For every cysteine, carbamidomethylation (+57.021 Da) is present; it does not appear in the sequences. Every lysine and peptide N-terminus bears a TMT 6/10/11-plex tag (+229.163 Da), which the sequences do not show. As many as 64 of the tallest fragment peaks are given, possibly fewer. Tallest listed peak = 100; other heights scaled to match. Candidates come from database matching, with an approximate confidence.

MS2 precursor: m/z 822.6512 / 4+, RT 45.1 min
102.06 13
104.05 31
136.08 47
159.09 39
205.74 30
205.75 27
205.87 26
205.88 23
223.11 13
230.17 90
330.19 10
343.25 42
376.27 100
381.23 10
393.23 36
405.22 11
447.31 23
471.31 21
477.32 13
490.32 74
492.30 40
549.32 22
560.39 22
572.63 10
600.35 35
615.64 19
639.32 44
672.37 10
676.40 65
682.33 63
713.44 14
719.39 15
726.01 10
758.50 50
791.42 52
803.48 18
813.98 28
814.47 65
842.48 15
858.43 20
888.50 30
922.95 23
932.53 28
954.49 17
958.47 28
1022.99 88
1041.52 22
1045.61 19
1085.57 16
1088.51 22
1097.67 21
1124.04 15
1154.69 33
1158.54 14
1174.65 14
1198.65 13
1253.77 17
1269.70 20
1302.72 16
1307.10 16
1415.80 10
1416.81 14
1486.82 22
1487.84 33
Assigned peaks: 376.27 = y(1) +K, 490.32 = y(2) +N, 676.40 = y(3) +W, 791.42 = y(4) +D, 954.49 = y(5) +Y, 1041.52 = y(6) +S, 672.37 = b(4), 405.22 = b(5)^2+ +H, 719.39 = b(10)^2+, 858.43 = b(12)^2+ +YD, 572.63 = b(12)^3+, 922.95 = b(13)^2+ +E, 615.64 = b(13)^3+, 958.47 = b(14)^2+ +A, 639.32 = b(14)^3+, 1022.99 = b(15)^2+ +E, 682.33 = b(15)^3+, 1088.51 = b(16)^2+ +M, 726.01 = b(16)^3+, 1124.04 = b(17)^2+ +A, 330.19 = y(3)-NH3^2+, 1158.54 = b(18)-H2O^2+, 102.06 = imm(E), 104.05 = imm(M), 136.08 = imm(Y), 159.09 = imm(W), 230.17 = intact tag
Top hit: DVEVHLFRPDYDEAEMASYDWNK
Posterior probability: 0.99
Monoisotopic mass: 3286.5647 Da | Error: +3.3 ppm | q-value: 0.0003 | Species: Oceanidesulfovibrio marinus | Precursor neutral mass: 3286.576 Da
Likely interfering peptide: YVGPLEPLATK (2+), giving 477.32 = y(2), 492.30 = b(2), 549.32 = b(3), 758.50 = y(5), 888.50 = b(6), 1097.67 = y(8), 1154.69 = y(9), 1253.77 = y(10)

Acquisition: Sample: Oceanidesulfovibrio marinus. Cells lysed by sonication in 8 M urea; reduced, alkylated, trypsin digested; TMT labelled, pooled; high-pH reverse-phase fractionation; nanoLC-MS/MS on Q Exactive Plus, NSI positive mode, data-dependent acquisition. The sample: run type: fraction series; strain: CS1; material: cells. Proteolytic enzyme: trypsin. Fragment spectra were generated by HCD and measured on Q Exactive Plus.